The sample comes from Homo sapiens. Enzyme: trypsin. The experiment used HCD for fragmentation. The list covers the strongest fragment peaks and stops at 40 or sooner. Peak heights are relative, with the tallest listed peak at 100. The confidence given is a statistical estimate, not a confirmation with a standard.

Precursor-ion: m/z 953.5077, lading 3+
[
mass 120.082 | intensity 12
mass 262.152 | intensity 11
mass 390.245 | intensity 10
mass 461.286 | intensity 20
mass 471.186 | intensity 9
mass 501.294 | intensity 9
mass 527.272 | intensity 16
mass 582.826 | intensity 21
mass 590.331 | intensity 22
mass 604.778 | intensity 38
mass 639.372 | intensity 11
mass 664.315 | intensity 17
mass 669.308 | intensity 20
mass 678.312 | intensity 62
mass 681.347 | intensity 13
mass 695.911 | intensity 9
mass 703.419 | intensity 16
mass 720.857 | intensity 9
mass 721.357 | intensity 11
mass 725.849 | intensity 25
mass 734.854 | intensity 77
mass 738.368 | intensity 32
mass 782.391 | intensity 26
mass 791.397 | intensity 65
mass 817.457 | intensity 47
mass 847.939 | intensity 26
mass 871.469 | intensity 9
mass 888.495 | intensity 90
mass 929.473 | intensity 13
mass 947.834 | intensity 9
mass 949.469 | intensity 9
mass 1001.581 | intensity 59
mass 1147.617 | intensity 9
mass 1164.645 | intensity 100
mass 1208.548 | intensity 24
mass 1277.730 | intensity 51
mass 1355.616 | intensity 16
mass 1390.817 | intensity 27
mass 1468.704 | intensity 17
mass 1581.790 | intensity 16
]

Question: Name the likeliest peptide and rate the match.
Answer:
  RAAGGGGPGGPGGSGDFLLIYLANLEAKSR	almost certain, 99%

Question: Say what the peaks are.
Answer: y2+ +SR 262.152; y3+ +K 390.245; y4+ +A 461.286; y5+ +E 590.331; y6+ +L 703.419; y7+ +N 817.457; y8+ +A 888.495; y9+ +L 1001.581; y9++ 501.294; y10+ +Y 1164.645; y10++ 582.826; y11+ +I 1277.730; y11++ 639.372; y12+ +L 1390.817; y12++ 695.911; b7+ 527.272; b9+ +PG 681.347; b10+ +G 738.368; b13+ +PGG 949.469; b16+ +SGD 1208.548; b16++ 604.778; b17+ +F 1355.616; b17++ 678.312; b18+ +L 1468.704; b18++ 734.854; b19+ +L 1581.790; b19++ 791.397; b20++ +I 847.939; b21++ +Y 929.473; y8-NH3+ 871.469; y10-NH3+ 1147.617; b9-NH3+ 664.315; b17-H2O++ 669.308; b18-H2O++ 725.849; b19-H2O++ 782.391; precursor-NH3+++ 947.834; int(PGGSGD) 471.186; imm F 120.082

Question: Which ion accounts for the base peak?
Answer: Ion y10+ is the peak at m/z 1164.645: the last 10 residues (YLANLEAKSR), charge 1+.

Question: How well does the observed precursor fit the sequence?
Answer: A theoretical m/z of 953.5018 puts the error at +6.2 ppm.

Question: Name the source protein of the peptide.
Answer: E3 ubiquitin-protein ligase CBL-C (CBLC, Q9ULV8), residues 63 to 92.

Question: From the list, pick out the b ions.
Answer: b7, b9, b10, b13, b16, b17, b18, b19, b20 and b21.